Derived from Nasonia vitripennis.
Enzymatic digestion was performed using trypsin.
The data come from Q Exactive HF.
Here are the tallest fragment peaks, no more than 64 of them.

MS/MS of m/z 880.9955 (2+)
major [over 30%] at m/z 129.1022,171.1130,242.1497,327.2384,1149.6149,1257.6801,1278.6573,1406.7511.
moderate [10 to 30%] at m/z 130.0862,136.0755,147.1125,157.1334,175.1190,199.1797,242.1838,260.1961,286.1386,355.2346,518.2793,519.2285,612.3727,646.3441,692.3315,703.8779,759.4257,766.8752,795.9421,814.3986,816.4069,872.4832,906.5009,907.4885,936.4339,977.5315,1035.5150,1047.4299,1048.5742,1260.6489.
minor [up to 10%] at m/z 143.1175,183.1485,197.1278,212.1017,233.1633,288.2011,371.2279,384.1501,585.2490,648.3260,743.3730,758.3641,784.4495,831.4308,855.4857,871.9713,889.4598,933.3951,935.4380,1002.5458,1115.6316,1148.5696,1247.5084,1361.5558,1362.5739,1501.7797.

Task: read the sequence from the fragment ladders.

The precursor sits at m/z 880.9955 with charge 2+, so the neutral mass is 1759.976 Da.

From a start of water plus a proton (19.018), the y ions read from the C-terminal end:
y1 147.1125: +128.0947 = K
y2 260.1961: +113.0836 = L/I
y4 518.2793: +258.0832 = maybe E + E
y5 646.3441: +128.0648 = Q
y6 759.4257: +113.0816 = L/I
y7 906.5009: +147.0752 = F
y8 977.5315: +71.0306 = A
y9 1048.5742: +71.0427 = A
y10 1149.6149: +101.0407 = T
y11 1278.6573: +129.0424 = E
y12 1406.7511: +128.0938 = K
Step from the last y ion to MH+: 354.23 = a gap, left open

With a proton (1.007) as the starting point, the b ladder from the N-terminus reads:
b2 171.1130: +170.1057 = a gap that could be A + V, or G + L/I
b3 242.1497: +71.0367 = A
b4 355.2346: +113.0849 = L/I
b6 612.3727: +257.1381 = a gap that could be E + K, or R + T
b8 784.4495: +172.0768 = a gap that could be A + T
b9 855.4857: +71.0362 = A
b10 1002.5458: +147.0601 = F
b11 1115.6316: +113.0858 = L/I
b? 1501.7797: +386.1481 = a gap, left open
Subtract the last b ion from the whole peptide (MH+, less water): 241.19 = a gap that could be K + L/I

Putting the steps together: <gap 170.1057>ALKETAAFLQ<gap 258.0832>LK. This is not a full sequence. Each L may be isoleucine.

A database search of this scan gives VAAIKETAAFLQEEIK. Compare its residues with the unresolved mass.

The gap of 170.1057 is VA, calculated 170.106.
The gap of 258.0832 is EE, calculated 258.085.
Total: 1759.972 Da calculated, 1759.976 Da from the precursor.

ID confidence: very strong, 99%
Peak annotations: y1 at 147.1125; y2 at 260.1961; y4 at 518.2793; y5 at 646.3441; y6 at 759.4257; y7 at 906.5009; y8 at 977.5315; y9 at 1048.5742; y10 at 1149.6149; y11 at 1278.6573; y12 at 1406.7511; y12++ at 703.8779; y14++ at 795.9421; b2 at 171.1130; b3 at 242.1497; b4 at 355.2346; b6 at 612.3727; b8 at 784.4495; b9 at 855.4857; b10 at 1002.5458; b11 at 1115.6316; b14 at 1501.7797; y1-H2O at 129.1022; y1-NH3 at 130.0862; y2-H2O at 242.1838; y3-H2O at 371.2279; y7-NH3 at 889.4598; y11-H2O at 1260.6489; a2 at 143.1175; a4 at 327.2384; precursor-NH3++ at 872.4832